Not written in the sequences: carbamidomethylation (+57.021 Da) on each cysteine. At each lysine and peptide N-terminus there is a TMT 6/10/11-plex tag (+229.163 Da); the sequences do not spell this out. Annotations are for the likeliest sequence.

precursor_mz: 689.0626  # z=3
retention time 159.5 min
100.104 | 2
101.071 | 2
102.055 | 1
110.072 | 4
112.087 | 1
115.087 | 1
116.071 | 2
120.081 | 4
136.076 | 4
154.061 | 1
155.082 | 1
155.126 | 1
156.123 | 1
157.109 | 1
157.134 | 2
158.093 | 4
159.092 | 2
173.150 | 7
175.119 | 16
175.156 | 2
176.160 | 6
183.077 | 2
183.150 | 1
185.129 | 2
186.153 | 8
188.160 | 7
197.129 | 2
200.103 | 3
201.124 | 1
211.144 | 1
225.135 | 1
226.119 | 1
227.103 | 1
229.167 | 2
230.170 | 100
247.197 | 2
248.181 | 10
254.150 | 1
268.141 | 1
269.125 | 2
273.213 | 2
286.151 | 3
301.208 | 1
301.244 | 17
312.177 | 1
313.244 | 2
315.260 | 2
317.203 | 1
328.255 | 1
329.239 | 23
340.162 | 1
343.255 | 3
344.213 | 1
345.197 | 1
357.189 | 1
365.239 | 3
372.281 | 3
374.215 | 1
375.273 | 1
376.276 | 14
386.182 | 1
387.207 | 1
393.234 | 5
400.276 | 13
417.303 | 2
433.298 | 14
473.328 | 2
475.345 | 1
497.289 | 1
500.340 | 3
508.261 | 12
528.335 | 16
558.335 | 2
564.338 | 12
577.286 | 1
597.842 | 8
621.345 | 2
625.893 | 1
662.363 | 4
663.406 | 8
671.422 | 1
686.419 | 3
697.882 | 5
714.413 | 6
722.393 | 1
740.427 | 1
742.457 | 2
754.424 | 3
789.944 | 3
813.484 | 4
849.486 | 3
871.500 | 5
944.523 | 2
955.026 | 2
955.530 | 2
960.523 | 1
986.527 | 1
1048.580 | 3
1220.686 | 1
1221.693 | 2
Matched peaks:
ion	m/z
y1 +R	175.119
y3 +AQ	374.215
y5 +AL	558.335
y6 +L	671.422
y7 +A	742.457
y8 +E	871.500
y9 +D	986.527
b1 +Y	393.234
b2 +D	508.261
b3 +L	621.345
b4 +T	722.393
b6(2+) +KD	597.842
b7(2+) +E	662.363
b8(2+) +A	697.882
b9(2+) +L	754.424
b10(2+) +A	789.944
y1-H2O	157.109
y1-NH3	158.093
y2-NH3	286.151
y3-NH3	357.189
y11-NH3(2+)	714.413
a1	365.239
Q immonium	101.071
E immonium	102.055
R-NH3 immonium	112.087
Y immonium	136.076
whole tag	230.170
Peptide: YDLTKDEALALAQR
Est. probability: 99%
Chemical formula: C86[13C]8H155N21[15N]2O28 | Backbone bonds with an ion: 12 of 13 | Precursor neutral mass: 2064.166 Da

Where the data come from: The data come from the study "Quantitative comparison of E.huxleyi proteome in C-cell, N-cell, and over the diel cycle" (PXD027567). Sampled organism(s): Emiliania huxleyi. Protease for the digest: trypsin. Instrument = Q Exactive HF; fragmentation = HCD.